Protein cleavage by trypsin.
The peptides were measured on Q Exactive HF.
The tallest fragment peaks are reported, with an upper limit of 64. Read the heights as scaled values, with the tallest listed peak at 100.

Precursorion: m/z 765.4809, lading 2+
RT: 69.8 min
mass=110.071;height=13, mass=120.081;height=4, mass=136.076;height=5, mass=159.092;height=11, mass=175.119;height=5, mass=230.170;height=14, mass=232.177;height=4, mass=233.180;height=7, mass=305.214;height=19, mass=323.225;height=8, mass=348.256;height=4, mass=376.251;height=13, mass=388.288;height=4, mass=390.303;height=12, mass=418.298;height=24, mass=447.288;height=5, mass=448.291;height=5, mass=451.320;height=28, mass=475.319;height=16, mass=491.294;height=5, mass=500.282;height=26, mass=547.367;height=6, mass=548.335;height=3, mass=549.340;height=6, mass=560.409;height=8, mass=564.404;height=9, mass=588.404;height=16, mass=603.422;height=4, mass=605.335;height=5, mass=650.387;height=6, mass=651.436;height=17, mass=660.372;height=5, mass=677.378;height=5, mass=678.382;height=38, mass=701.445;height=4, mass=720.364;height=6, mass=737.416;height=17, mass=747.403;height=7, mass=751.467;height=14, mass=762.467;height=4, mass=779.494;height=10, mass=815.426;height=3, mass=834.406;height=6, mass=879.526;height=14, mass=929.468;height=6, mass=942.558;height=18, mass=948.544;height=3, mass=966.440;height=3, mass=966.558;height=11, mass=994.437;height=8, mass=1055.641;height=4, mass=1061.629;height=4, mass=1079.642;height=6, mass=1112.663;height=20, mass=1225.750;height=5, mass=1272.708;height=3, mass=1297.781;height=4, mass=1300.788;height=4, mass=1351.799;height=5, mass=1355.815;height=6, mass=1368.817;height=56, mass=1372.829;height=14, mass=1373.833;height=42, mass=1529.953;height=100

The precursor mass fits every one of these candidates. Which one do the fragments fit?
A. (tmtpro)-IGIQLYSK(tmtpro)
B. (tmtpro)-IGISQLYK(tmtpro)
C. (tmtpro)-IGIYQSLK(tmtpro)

Answer C: (tmtpro)-IGIYQSLK(tmtpro).

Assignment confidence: high
What each peak is: 136.08: imm(Y) | 305.21: cleaved tag | 390.30: a(1)+ | 418.30: b(1)+ | 451.32: y(1)+ | 475.32: b(2)+ | 560.41: a(3)+ | 564.40: y(2)+ | 588.40: b(3)+ | 651.44: y(3)+ | 751.47: b(4)+ | 762.47: y(4)-NH3+ | 779.49: y(4)+ | 879.53: b(5)+ | 942.56: y(5)+ | 948.54: b(6)-H2O+ | 966.56: b(6)+ | 1055.64: y(6)+ | 1061.63: b(7)-H2O+ | 1079.64: b(7)+ | 1112.66: y(7)+ | 1529.95: precursor+